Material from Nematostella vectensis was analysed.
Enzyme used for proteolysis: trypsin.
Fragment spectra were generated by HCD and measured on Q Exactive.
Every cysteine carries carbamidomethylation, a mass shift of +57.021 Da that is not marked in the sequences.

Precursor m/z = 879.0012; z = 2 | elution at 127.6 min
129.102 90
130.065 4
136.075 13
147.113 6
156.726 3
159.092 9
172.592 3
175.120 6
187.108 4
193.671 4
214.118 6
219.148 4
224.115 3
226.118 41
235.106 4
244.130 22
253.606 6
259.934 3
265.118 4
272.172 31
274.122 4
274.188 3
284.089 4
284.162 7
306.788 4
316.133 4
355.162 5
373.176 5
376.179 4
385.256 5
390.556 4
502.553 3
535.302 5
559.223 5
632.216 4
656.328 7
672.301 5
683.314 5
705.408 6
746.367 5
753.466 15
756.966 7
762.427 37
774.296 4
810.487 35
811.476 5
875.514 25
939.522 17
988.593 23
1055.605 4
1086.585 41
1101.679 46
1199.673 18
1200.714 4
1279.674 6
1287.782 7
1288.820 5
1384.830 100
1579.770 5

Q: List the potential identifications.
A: (+42.01)-SDKPSVIILGGLGFVGR
Reliability: very high, 99%
Lower-ranked matches: none close

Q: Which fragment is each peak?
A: 1384.830 -> y14; 1101.679 -> y11; 762.427 -> y8; 875.514 -> y9; 988.593 -> y10; 756.966 -> y15(2+); 1287.782 -> y13; 284.162 -> PSV internal; 656.328 -> b6; 705.408 -> y7; 175.120 -> y1; 355.162 -> b3-H2O; 535.302 -> y5; 373.176 -> b3